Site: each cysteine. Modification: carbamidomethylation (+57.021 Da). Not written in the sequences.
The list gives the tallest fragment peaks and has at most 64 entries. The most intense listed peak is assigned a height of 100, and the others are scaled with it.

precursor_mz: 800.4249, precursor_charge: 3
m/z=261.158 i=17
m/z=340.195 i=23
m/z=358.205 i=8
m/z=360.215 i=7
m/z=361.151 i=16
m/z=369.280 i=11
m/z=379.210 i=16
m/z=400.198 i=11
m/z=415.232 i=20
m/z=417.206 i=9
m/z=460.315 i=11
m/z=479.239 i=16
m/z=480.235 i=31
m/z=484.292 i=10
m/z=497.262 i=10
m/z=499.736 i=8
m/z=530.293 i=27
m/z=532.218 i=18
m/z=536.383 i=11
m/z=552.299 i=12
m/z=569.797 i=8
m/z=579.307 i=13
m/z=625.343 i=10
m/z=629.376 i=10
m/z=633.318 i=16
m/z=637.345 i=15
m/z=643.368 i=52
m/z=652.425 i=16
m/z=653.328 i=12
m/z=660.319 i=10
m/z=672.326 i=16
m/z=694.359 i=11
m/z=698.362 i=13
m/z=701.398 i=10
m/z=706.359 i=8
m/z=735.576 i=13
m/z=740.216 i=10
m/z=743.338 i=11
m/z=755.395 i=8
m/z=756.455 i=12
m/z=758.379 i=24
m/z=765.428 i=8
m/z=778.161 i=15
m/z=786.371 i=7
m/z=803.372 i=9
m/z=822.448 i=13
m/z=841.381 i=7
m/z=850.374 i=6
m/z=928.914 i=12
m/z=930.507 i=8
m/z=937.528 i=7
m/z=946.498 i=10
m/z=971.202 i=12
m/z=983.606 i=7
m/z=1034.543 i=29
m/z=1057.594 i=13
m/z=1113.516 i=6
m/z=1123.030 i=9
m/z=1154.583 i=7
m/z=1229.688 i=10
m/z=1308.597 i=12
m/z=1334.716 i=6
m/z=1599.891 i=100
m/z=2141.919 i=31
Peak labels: 261.16 y(3)+, 358.21 y(4)+, 530.29 y(6)+, 643.37 y(7)+, 756.46 y(8)+, 1057.59 y(11)+, 1229.69 y(13)+, 340.20 y(4)-H2O+, 361.15 b(4)-H2O+
Peptide matches: {"SFGSPPDAVVNVTAAVMILTAPGGK": "90%"}
Calculated mass: 2398.2566 Da; Explained intensity: 19%; Protein: Dynein axonemal heavy chain 17 (Dnah17, Q69Z23); Species: Mus musculus; Order not fixed by the main ion series: S1-V12, T13-A14, A15-M17, T20-A21, G23-K25

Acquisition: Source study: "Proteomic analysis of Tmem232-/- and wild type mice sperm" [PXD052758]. Species sampled: Mus musculus. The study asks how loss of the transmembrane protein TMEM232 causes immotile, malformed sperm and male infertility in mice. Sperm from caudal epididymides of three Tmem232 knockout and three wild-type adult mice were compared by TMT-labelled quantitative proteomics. Sample details: material: sperm from caudal epididymis; time: 8 weeks old; multiplexed genotypes: Tmem232 knockout and wild type. Peptides were produced with trypsin as the protease. Tandem mass spectra were obtained on timsTOF Pro. Where isotope peaks gave a fragment's charge, it was converted to its singly charged m/z.